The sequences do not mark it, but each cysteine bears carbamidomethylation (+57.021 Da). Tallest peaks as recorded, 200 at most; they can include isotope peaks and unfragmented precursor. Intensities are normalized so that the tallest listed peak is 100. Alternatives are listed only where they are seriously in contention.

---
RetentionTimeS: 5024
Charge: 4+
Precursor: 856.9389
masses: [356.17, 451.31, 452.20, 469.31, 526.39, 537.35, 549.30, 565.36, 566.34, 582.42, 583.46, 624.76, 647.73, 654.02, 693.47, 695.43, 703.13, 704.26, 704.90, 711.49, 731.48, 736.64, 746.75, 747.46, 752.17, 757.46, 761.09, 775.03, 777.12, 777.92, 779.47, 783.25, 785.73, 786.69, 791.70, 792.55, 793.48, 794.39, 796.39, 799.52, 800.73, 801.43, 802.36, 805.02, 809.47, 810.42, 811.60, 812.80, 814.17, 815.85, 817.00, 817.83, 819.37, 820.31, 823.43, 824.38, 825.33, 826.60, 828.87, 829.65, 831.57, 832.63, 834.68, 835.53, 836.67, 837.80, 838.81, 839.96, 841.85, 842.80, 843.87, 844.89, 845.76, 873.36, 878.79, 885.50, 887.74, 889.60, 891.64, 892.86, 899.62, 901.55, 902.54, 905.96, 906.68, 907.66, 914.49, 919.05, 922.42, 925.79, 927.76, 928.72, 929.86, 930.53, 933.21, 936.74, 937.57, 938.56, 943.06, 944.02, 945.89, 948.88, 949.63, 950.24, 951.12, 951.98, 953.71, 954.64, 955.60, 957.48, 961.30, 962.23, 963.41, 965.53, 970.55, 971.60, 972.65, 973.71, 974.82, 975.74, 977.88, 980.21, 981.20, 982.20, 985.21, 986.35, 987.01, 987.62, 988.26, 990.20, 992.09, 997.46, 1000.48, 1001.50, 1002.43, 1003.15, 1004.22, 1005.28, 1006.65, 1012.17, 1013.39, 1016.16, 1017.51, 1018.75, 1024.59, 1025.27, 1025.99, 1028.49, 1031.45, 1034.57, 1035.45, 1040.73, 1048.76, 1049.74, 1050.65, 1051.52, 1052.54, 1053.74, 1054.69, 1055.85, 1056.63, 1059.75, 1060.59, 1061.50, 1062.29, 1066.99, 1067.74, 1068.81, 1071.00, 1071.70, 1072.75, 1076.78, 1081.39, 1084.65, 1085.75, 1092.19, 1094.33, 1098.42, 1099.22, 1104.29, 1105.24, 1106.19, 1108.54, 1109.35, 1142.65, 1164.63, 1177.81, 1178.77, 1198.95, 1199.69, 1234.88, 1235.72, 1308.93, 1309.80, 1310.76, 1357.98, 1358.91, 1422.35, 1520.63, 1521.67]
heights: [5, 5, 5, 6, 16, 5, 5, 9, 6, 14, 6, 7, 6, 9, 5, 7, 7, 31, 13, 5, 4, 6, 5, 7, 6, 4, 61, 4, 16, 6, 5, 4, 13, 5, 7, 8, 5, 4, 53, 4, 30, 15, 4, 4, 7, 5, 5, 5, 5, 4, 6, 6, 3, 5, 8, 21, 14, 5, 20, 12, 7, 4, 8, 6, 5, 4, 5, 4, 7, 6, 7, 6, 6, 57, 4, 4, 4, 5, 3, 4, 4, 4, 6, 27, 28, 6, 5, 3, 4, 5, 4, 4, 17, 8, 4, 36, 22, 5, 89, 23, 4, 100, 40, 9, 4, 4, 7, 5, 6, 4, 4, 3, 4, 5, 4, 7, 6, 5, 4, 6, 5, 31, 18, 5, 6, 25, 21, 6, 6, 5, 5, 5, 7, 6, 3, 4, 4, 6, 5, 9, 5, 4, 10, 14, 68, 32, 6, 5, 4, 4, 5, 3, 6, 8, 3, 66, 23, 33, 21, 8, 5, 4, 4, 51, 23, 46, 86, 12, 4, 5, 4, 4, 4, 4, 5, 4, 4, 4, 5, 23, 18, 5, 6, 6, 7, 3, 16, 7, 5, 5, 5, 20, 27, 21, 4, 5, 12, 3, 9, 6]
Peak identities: y7 = 901.55; y13(2+) = 823.43; y15(2+) +PE = 936.74; y16(2+) +S = 980.21; y16(3+) = 654.02; y17(2+) +F = 1053.74; y18(2+) +T = 1104.29; y19(2+) +F = 1177.81; y19(3+) = 785.73; y21(2+) +FD = 1308.93; y22(3+) +V = 905.96; y23(3+) +Q = 948.88; y24(3+) +I = 986.35; y25(3+) +N = 1024.59; y26(3+) +Q = 1066.99; b4 = 469.31; b5 +I = 582.42; b7 +QV = 809.47; b7-17 = 792.55; b5-17 or y9(2+) = 565.36; b5 13C = 583.46; b7-17 13C = 793.48; b7 13C = 810.42
First choice: ILQNIQVFDFTFSPEEMKQLDALNKNWR (90%)
Mods: none; Backbone bonds with an ion: 13 of 27; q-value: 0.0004; Protein: Aldo-keto reductase family 1 member A1 (Akr1a1, Q9JII6); Species: Mus musculus; Observed mass: 3423.726 Da; Order taken from the database: F8-D9, P14-E15, E16-D21, A22-R28

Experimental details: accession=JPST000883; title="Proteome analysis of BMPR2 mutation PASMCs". Sample species: Mus musculus. Protein cleavage by trypsin. The instrument used was Orbitrap Fusion ETD. Fragment m/z values are accurate only to about 0.5.